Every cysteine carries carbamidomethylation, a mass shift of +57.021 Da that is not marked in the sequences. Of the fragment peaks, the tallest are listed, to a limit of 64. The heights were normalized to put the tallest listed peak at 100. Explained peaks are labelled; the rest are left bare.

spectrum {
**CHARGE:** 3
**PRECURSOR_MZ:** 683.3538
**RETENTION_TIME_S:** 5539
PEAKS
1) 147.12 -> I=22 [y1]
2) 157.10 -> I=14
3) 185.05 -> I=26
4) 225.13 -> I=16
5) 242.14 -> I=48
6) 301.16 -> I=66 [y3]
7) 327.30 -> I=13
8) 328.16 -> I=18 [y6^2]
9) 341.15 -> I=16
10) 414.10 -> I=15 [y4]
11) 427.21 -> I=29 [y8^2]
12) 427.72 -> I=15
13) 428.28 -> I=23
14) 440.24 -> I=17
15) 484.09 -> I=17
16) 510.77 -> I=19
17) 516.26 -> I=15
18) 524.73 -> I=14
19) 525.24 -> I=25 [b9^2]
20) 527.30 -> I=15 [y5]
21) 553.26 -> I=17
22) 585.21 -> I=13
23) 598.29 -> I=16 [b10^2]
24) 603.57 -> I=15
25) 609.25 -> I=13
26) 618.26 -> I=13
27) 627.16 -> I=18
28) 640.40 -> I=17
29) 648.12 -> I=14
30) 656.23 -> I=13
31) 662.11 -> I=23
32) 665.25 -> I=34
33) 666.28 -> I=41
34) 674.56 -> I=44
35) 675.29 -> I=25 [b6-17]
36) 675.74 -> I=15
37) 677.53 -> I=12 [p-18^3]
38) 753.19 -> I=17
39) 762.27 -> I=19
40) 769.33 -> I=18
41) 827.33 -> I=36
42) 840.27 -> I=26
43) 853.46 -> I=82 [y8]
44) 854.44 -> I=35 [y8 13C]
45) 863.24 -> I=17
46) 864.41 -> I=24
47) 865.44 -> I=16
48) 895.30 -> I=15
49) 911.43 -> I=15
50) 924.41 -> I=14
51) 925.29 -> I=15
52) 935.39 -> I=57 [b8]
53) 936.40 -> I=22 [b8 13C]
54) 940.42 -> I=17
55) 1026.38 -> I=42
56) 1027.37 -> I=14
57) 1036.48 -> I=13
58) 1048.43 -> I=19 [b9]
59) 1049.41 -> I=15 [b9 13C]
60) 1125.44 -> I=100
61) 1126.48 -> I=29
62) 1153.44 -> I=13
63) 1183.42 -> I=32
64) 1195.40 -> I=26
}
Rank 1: SQIHEPENLM(ox)PTQIIPGK
Est. probability: 0.90
Calculated mass: 2047.0408 Da
Intensity explained: 31%
Cleavages seen: 8 of 17

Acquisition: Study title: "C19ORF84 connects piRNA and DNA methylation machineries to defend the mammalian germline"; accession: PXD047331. Sample species: Mus musculus. The study examines how the piRNA pathway directs DNA methylation of young transposons in the male mouse germline, identifying C19ORF84 as a partner of SPOCD1 that links it to the de novo methylation machinery. Immunoprecipitation-mass spectrometry of tagged germline proteins was used to define interactors; this run is an HA-tagged DNMT3L pull-down. Enzymatic digestion was performed using trypsin. Instrument and fragmentation method: Orbitrap Fusion Lumos, HCD. Low-resolution MS/MS; allow 0.5 m/z on fragment masses.